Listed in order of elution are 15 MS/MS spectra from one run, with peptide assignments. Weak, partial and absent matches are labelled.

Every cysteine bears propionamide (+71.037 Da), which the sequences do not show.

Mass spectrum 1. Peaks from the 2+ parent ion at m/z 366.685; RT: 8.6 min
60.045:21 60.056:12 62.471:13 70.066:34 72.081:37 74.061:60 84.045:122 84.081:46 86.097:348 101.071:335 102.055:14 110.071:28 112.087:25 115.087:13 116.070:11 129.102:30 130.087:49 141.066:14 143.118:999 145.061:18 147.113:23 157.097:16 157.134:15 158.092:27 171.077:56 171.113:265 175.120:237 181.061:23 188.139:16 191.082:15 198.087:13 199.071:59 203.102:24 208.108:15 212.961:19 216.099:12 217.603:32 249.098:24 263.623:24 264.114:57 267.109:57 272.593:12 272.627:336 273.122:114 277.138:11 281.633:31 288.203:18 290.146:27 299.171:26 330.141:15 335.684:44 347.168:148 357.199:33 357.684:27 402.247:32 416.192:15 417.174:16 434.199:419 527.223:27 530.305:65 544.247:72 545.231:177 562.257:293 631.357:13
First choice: GLQSGDR
Chance of being right: 98%
Formula: C28H49N11O12 | Neutral mass: 731.355 Da | Order not shown by the fragments: G1-L2
Ions assigned: 60.045 [imm(S)] | 84.045 [imm(Q-NH3)] | 86.097 [imm(L/I)] | 101.071 [imm(Q)] | 112.087 [imm(R-NH3)] | 143.118 [a2] | 145.061 [SG internal] | 158.092 [y1-NH3] | 171.113 [b2] | 175.120 [y1] | 198.087 [QS-H2O internal] | 216.099 [QS internal] | 217.603 [y4(2+)] | 272.627 [y5-H2O(2+)] | 273.122 [y2-NH3] | 281.633 [y5(2+)] | 290.146 [y2] | 299.171 [b3] | 330.141 [y3-NH3] | 347.168 [y3] | 357.684 [precursor-H2O(2+)] | 416.192 [y4-H2O] | 417.174 [y4-NH3] | 434.199 [y4] | 544.247 [y5-H2O] | 545.231 [y5-NH3] | 562.257 [y5]

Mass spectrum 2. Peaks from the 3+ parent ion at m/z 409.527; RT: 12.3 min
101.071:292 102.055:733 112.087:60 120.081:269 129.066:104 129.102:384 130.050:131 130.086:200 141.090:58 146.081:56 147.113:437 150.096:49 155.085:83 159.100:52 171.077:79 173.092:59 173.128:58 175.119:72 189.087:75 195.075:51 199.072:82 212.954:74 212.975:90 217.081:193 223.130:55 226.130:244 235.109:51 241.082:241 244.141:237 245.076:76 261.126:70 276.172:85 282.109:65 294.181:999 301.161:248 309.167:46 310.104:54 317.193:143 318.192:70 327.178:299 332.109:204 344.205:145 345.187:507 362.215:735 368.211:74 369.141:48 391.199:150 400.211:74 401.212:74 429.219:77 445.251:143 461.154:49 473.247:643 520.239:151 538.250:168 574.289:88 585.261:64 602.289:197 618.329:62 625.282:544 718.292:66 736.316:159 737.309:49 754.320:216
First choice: RSTQESEDFK
Chance of being right: 99%
Formula: C50H79N15O21 | Taxon: Bos taurus | Neutral mass: 1225.559 Da | Order not shown by the fragments: R1-S2, E7-D8
Ions assigned: 101.071 [imm(Q)] | 102.055 [imm(E)] | 112.087 [imm(R-NH3)] | 120.081 [imm(F)] | 129.102 [y1-H2O] | 130.086 [y1-NH3] | 147.113 [y1] | 171.077 [ST-H2O internal] | 189.087 [ST internal] | 199.072 [ES-H2O internal] | 217.081 [ES internal] | 226.130 [b2-H2O] | 244.141 [b2] | 245.076 [ED internal] | 276.172 [y2-H2O] | 294.181 [y2] | 317.193 [a3] | 327.178 [b3-H2O] | 332.109 [SED internal] | 345.187 [b3] | 391.199 [y3-H2O] | 445.251 [a4] | 461.154 [ESED internal] | 473.247 [b4] | 520.239 [y4-H2O] | 538.250 [y4] | 585.261 [b5-NH3] | 602.289 [b5] | 625.282 [y5] | 736.316 [y6-H2O] | 754.320 [y6]

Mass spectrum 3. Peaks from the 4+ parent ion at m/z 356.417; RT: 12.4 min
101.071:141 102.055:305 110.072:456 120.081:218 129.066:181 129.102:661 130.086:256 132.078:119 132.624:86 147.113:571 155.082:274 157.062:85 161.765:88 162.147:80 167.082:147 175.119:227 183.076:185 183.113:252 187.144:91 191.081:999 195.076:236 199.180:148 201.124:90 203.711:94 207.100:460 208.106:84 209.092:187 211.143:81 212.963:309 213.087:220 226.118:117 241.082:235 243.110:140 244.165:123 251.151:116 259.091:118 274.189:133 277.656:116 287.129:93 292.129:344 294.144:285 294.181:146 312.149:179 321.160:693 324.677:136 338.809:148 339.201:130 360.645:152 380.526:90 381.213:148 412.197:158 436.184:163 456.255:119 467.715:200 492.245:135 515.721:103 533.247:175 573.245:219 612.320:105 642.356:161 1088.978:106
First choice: EEVNQIHHDCK
Chance of being right: 99%
Formula: C58H91N19O21S | Taxon: Bos taurus | Neutral mass: 1421.639 Da | Order not shown by the fragments: N4-Q5, I6-H7
Ions assigned: 101.071 [imm(Q)] | 102.055 [a1] | 110.072 [imm(H)] | 129.102 [y1-H2O] | 130.086 [y1-NH3] | 147.113 [y1] | 241.082 [b2-H2O] | 259.091 [b2] | 287.129 [y4(2+)] | 321.160 [y2] | 412.197 [y6(2+)] | 436.184 [y3] | 467.715 [y7-NH3(2+)] | 533.247 [y8(2+)] | 573.245 [y4]

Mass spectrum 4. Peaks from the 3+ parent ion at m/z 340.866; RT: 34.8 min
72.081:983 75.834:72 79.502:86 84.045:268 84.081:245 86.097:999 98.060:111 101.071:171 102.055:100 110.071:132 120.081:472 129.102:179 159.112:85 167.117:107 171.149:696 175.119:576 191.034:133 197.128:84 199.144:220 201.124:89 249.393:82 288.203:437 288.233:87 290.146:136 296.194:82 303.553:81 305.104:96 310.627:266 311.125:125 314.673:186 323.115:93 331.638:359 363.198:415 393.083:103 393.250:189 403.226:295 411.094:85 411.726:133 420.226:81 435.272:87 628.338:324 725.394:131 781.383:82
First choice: VVPPPQLDR
Chance of being right: 99%
Formula: C46H77N13O13 | Taxon: Bos taurus | Neutral mass: 1019.576 Da | Order not shown by the fragments: P5-Q6
Ions assigned: 72.081 [imm(V)] | 84.045 [imm(Q-NH3)] | 86.097 [imm(L/I)] | 101.071 [imm(Q)] | 171.149 [a2] | 175.119 [y1] | 197.128 [VP internal] | 199.144 [b2] | 290.146 [y2] | 296.194 [b3] | 314.673 [y5(2+)] | 363.198 [y6(2+)] | 393.250 [b4] | 403.226 [y3] | 411.726 [y7(2+)] | 420.226 [PPPQ internal] | 628.338 [y5] | 725.394 [y6]

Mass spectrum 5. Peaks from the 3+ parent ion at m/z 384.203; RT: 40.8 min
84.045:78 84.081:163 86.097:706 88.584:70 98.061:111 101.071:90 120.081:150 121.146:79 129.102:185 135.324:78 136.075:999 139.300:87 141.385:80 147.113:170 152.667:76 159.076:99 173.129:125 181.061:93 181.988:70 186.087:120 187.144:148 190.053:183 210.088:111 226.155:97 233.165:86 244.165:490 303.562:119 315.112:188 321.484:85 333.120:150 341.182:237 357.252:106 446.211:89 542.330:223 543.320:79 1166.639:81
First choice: ASCLYGQLPK
Chance of being right: 99%
Formula: C51H83N13O15S | Neutral mass: 1149.587 Da | Order not shown by the fragments: A1-S2, G6-Q7
Ions assigned: 84.045 [imm(Q-NH3)] | 84.081 [imm(K-NH3)] | 86.097 [imm(L/I)] | 101.071 [imm(Q)] | 129.102 [y1-H2O] | 136.075 [imm(Y)] | 147.113 [y1] | 159.076 [b2] | 186.087 [GQ internal] | 226.155 [y2-H2O] | 244.165 [y2] | 315.112 [b3-H2O] | 333.120 [b3] | 357.252 [y3] | 446.211 [b4] | 542.330 [y5]

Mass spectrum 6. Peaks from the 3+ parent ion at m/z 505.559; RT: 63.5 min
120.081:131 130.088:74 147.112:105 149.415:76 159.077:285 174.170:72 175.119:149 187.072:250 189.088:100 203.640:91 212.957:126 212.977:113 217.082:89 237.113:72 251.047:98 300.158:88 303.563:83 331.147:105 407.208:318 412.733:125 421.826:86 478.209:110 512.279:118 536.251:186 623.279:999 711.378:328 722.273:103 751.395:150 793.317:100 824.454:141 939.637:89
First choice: FCGVEDAVSEMTR
Chance of being right: 99%
Formula: C62H99N17O23S2 | Taxon: Bos taurus | Neutral mass: 1513.655 Da | Order not shown by the fragments: F1-V4, E5-D6, M11-T12
Ions assigned: 120.081 [imm(F)] | 159.077 [DA-CO internal] | 175.119 [y1] | 187.072 [DA internal] | 189.088 [SE-CO internal] | 217.082 [SE internal] | 407.208 [y3] | 478.209 [b4] | 536.251 [y4] | 623.279 [y5] | 722.273 [b6] | 793.317 [b7]

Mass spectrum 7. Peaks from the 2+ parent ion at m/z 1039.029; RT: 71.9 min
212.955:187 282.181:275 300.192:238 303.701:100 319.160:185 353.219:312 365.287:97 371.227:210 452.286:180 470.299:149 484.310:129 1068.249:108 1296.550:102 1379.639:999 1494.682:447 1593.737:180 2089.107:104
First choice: LSVLAVDPSSCTSGGSLLGDK
Chance of being right: 90%
Formula: C87H149N23O33S | Taxon: Bos taurus | Neutral mass: 2076.043 Da | Order not shown by the fragments: L1-V3, L4-A5, P8-L18, G19-K21
Ions assigned: 282.181 [b3-H2O] | 300.192 [b3] | 319.160 [y3] | 371.227 [SVLA internal] | 484.310 [b5] | 1379.639 [y14] | 1494.682 [y15] | 1593.737 [y16]

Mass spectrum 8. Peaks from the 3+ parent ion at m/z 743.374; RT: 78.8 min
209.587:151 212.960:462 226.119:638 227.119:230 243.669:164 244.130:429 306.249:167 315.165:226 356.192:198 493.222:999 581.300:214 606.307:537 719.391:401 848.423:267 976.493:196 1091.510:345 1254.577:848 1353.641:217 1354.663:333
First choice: GSVAGGAVYLVYDQELLGSSDK
Chance of being right: 90%
Formula: C98H154N24O35 | Taxon: Bos taurus | Neutral mass: 2227.100 Da | Order not shown by the fragments: G1-V3, G5-L10, G18-K22
Ions assigned: 226.119 [b3-H2O] | 227.119 [b3-H2O M+1] | 244.130 [b3] | 315.165 [b4] | 493.222 [y5] | 581.300 [b8-H2O] | 606.307 [y6] | 719.391 [y7] | 848.423 [y8] | 976.493 [y9] | 1091.510 [y10] | 1254.577 [y11] | 1353.641 [y12]

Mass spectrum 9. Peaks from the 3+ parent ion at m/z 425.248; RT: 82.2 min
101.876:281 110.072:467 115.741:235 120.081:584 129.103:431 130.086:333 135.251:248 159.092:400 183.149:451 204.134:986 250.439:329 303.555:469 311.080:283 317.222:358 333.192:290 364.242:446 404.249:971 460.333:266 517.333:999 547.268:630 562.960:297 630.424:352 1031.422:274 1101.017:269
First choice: WFGGVPLISLGK
Chance of being right: 99%
Formula: C63H96N14O14 | Taxon: Bos taurus | Neutral mass: 1272.722 Da | Order not shown by the fragments: W1-V5, G11-K12
Ions assigned: 120.081 [imm(F)] | 129.103 [y1-H2O] | 130.086 [y1-NH3] | 159.092 [imm(W)] | 204.134 [y2] | 317.222 [y3] | 364.242 [y7(2+)] | 404.249 [y4] | 517.333 [y5] | 547.268 [b5] | 630.424 [y6]

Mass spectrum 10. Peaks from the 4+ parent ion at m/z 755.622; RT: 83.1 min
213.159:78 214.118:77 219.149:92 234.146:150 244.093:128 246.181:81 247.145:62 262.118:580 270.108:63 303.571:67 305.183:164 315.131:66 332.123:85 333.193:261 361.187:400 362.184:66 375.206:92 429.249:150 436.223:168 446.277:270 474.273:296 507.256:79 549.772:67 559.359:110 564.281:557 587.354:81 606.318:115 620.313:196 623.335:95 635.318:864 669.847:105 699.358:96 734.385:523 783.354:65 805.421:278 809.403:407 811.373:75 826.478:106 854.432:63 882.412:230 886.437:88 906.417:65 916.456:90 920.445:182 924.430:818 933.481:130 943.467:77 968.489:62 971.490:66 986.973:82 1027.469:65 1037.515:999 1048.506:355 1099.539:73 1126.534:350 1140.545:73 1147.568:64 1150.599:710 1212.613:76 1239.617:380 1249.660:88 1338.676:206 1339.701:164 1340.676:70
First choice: VSMELGGHAPFIVFDSANVDQAVAGAMASK
Chance of being right: 99%
Formula: C132H207N35O42S2 | Taxon: Bos taurus | Neutral mass: 3018.459 Da | Order not shown by the fragments: V1-H8, P10-F11, F14-N18, S29-K30
Ions assigned: 234.146 [y2] | 305.183 [y3] | 315.131 [DQA internal] | 429.249 [APFI internal] | 436.223 [y4] | 507.256 [y5] | 564.281 [y6] | 620.313 [b12(2+)] | 635.318 [y7] | 669.847 [b13(2+)] | 734.385 [y8] | 805.421 [y9] | 811.373 [b8] | 882.412 [b9] | 916.456 [y10-NH3] | 933.481 [y10] | 1048.506 [y11] | 1126.534 [b11] | 1147.568 [y12] | 1239.617 [b12] | 1338.676 [b13]
Likely interfering peptide: GGFVLLDGETFEVK/2 at m/z 755.89, with 246.181 [y2] | 262.118 [b3] | 361.187 [b4] | 474.273 [b5] | 587.354 [b6] | 623.335 [y5] | 809.403 [y7] | 924.430 [y8] | 1037.515 [y9] | 1150.599 [y10] | 1249.660 [y11]

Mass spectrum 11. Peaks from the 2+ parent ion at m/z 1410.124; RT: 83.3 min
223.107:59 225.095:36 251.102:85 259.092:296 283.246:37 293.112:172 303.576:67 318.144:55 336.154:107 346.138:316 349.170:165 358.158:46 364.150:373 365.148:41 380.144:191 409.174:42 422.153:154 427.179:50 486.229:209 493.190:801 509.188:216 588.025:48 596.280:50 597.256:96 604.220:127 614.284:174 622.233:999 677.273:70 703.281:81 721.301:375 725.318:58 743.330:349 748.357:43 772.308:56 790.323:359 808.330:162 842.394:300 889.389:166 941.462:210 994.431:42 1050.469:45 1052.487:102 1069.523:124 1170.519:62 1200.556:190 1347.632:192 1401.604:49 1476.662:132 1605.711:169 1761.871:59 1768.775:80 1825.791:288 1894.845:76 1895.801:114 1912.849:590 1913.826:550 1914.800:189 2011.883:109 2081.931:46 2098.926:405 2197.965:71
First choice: (ac)-ASYEEVSVSGYEEFMQVVEQHSDK
Chance of being right: 99%
Formula: C122H179N29O46S | Taxon: Bos taurus | Neutral mass: 2818.233 Da | Order not shown by the fragments: A1-Y3, S22-K24
Ions assigned: 223.107 [SY-CO internal] | 225.095 [HS internal] | 251.102 [SY internal] | 259.092 [EE internal] | 293.112 [YE internal] | 336.154 [a3] | 346.138 [b3-H2O] | 349.170 [y3] | 358.158 [EEV internal] | 364.150 [b3] | 380.144 [SYE internal] | 422.153 [YEE internal] | 486.229 [y4] | 493.190 [b4] | 509.188 [SYEE internal] | 596.280 [y5-H2O] | 597.256 [y5-NH3] | 604.220 [b5-H2O] | 614.284 [y5] | 622.233 [b5] | 703.281 [b6-H2O] | 721.301 [b6] | 725.318 [y6-H2O] | 743.330 [y6] | 790.323 [b7-H2O] | 808.330 [b7] | 842.394 [y7] | 889.389 [b8-H2O] | 941.462 [y8] | 994.431 [b9] | 1052.487 [y9-NH3] | 1069.523 [y9] | 1200.556 [y10] | 1347.632 [y11] | 1401.604 [precursor-NH3(2+)] | 1476.662 [y12] | 1605.711 [y13] | 1768.775 [y14] | 1825.791 [y15] | 1895.801 [y16-NH3] | 1912.849 [y16] | 2011.883 [y17] | 2098.926 [y18]

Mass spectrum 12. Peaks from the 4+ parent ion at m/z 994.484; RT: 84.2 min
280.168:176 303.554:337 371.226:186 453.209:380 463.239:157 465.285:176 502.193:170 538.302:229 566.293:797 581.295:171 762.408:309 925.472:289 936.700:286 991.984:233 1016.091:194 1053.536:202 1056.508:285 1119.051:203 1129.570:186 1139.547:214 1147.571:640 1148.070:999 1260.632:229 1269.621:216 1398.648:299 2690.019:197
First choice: VSEHIPVYQQEENQPDVWTLLNGNKDDFLIYDR
Chance of being right: 90%
Formula: C178H264N46O58 | Taxon: Bos taurus | Neutral mass: 3973.907 Da | Order not shown by the fragments: V1-H4, P6-V7, Q10-Q14, P15-V17, W18-K25, D26-R33
Ions assigned: 453.209 [b4] | 463.239 [b8(2+)] | 566.293 [b5] | 762.408 [b7] | 925.472 [b8] | 991.984 [y16(2+)] | 1053.536 [b9] | 1056.508 [y8] | 1147.571 [y19(2+)] | 1148.070 [y19(2+) M+1]

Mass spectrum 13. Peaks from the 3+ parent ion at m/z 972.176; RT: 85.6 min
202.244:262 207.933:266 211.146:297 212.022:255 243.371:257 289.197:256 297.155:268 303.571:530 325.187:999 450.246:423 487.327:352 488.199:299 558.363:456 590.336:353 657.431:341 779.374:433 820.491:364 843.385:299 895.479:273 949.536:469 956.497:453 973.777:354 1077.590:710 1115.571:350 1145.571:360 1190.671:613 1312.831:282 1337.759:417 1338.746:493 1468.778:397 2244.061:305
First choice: ISTPLNPGNPVNNQMFIQEYVANLLK
Chance of being right: 90%
Formula: C131H208N34O39S | Taxon: Bos taurus | Neutral mass: 2913.506 Da | Order not shown by the fragments: I1-Q14, N23-K26
Ions assigned: 325.187 [PLN internal] | 487.327 [y4] | 558.363 [y5] | 657.431 [y6] | 820.491 [y7] | 949.536 [y8] | 1077.590 [y9] | 1190.671 [y10] | 1337.759 [y11] | 1468.778 [y12]

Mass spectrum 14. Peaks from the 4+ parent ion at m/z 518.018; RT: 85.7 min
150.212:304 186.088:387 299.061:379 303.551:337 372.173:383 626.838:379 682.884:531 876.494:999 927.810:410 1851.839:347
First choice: ANPGFSMLDFLSERPFLK
Chance of being right: 60%
Neutral mass: 2068.043 Da
Ions assigned: 186.088 [b2] | 682.884 [y11(2+)] | 876.494 [y7]

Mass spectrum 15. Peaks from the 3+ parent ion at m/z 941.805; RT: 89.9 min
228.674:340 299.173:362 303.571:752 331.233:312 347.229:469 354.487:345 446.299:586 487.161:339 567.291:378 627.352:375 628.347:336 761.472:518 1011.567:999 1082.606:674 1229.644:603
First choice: ANLSQLMENEVFM(ox)AFASYTTIVLSK
Chance of being right: 70%
Lower-ranked matches: ANLSQLM(ox)ENEVFMAFASYTTIVLSK 15%
Taxon: Bos taurus | Neutral mass: 2822.393 Da
Ions assigned under the best match: 299.173 [b3] | 347.229 [y3] | 446.299 [y4] | 627.352 [b6] | 761.472 [y7] | 1011.567 [y9] | 1082.606 [y10]

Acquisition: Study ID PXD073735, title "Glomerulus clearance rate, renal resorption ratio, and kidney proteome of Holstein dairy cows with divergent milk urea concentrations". The sample was prepared from Bos taurus. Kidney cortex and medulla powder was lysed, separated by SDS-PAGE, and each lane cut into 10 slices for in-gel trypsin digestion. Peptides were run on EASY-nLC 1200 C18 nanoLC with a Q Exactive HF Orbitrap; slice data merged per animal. The proteins had been digested by trypsin. The instrument in this experiment was Q Exactive HF.